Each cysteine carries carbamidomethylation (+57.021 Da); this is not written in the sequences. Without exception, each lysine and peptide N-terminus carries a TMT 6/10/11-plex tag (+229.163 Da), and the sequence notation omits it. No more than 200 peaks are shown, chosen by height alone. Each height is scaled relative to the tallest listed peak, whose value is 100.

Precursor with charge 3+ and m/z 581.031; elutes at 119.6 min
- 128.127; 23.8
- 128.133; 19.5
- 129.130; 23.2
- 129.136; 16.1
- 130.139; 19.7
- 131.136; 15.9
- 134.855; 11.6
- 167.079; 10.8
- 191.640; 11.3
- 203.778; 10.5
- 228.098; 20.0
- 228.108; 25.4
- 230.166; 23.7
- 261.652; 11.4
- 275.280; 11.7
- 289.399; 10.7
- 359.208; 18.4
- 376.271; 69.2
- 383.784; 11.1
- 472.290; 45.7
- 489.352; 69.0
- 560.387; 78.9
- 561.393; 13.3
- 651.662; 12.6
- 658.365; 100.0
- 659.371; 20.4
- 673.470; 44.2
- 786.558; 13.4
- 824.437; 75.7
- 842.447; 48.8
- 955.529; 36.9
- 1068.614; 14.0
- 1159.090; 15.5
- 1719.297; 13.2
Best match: EIWPSLLLALK
Confidence in the match: confident
PTMs: only the fixed ones
Calculated monoisotopic mass: 1740.0955 Da
Share of listed intensity explained: 82%
Bonds covered: 9 of 10
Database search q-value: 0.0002
Source protein: Target of EGR1 protein 1 (Toe1, Q9D2E2)
Species: Mus musculus
Neutral mass: 1740.071 Da
Stretches of unproven order: P4-S5
Peak identities: 658.365: b3, 560.387: y3, 824.437: b5-H2O, 376.271: y1, 489.352: y2, 842.447: b5, 472.290: b2, 673.470: y4, 955.529: b6, 128.127: reporter ion, 230.166: tag ion, 129.130: reporter ion, 659.371: b3 isotope, 130.139: reporter ion, 128.133: reporter ion, 359.208: b1, 129.136: reporter ion, 131.136: reporter ion, 1068.614: b7, 786.558: y5, 561.393: y3 isotope

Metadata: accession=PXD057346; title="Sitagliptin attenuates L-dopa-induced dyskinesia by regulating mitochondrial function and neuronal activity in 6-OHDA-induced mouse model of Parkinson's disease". The sample analysed here came from Mus musculus. Experimental condition: run type: fraction series; material: striatum; mixed conditions: vehicle + L-dopa and sitagliptin + L-dopa; fraction: fraction 11. The sample was digested using trypsin. Instrument used: Orbitrap Exploris 240. Fragmentation used: HCD.